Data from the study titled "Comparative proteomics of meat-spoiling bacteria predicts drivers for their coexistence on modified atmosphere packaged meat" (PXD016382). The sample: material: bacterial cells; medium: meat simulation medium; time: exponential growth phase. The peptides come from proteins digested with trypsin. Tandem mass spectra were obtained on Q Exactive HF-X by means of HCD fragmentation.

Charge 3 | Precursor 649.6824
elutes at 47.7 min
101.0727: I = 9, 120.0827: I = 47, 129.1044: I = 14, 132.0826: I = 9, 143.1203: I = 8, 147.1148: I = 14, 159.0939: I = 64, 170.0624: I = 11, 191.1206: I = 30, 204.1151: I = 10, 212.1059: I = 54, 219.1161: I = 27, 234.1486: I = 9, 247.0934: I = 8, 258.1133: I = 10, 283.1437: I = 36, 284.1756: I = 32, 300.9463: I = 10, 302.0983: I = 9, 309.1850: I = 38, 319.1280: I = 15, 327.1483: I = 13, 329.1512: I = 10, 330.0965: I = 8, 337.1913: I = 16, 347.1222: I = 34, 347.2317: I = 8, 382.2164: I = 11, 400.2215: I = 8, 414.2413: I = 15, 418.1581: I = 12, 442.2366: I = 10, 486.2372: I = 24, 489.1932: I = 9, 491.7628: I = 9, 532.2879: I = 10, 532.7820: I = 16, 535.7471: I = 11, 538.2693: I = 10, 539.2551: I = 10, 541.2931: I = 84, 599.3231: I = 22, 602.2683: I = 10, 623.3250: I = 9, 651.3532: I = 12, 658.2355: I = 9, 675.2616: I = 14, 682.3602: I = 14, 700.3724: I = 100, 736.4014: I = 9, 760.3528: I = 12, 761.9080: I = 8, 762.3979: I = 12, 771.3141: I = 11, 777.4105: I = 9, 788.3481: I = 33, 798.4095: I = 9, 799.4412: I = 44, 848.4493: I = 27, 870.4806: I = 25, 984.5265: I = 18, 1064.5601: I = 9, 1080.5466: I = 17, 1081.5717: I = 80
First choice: (cam)-ANKTDLVNSVAEATELSK, probability 0.30; or ANK(cam)TDLVNSVAEATELSK, probability 0.05
Same sequence; the site is what is uncertain.
Measured neutral mass: 1946.025 Da
Marked peaks for the leading candidate:
mz,ion
147.11,y1
234.15,y2
347.23,y3
777.41,y7
848.45,y8
700.37,b6
799.44,b7
400.22,b7 2+
129.10,y1-H2O
682.36,b6-H2O
491.76,b9-H2O 2+
1081.57,b10-H2O
541.29,b10-H2O 2+
101.07,a1
414.24,LVNS internal
442.24,DLVN internal